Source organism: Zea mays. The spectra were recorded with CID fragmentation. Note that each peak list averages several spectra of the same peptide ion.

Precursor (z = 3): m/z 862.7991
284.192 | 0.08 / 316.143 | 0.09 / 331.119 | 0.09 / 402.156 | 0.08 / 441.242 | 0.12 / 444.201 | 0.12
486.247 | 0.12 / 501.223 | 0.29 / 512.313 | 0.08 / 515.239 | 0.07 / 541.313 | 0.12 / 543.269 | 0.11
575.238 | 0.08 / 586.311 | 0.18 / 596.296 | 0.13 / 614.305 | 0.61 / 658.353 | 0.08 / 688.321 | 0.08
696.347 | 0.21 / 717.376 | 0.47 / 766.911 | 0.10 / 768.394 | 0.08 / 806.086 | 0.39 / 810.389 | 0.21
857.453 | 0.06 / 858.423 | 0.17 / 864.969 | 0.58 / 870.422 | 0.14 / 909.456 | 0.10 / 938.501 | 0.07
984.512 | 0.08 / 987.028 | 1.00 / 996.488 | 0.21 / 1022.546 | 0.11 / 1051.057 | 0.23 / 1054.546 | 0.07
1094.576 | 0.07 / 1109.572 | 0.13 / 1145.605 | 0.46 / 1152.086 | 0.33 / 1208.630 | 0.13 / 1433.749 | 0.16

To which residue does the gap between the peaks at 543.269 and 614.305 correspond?
The residue mass of alanine (A) is 71.037, which matches the gap of 71.036.

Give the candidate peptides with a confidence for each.
AVIN(deam)SGAPFPVVPQVISVNPTHWR
Probability correct: 0.99

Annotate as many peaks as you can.
987.028  y17++
614.305  b7
864.969  y15++
717.376  y12++
806.086  y22+++
1152.086  y21++
1051.057  y19++
696.347  y5
810.389  y6
996.488  y8
586.311  a7
858.423  b9
1433.749  y12
596.296  b7-H2O
1208.630  y10
1109.572  y9
486.247  b5
441.242  internal PFPV
543.269  b6
1022.546  y18++
766.911  y13++
909.456  y7
316.143  internal IN(deam)S
331.119  internal N(deam)SGA
768.394  y21+++
284.192  b3
1054.546  b11
1094.576  y20++
938.501  y16++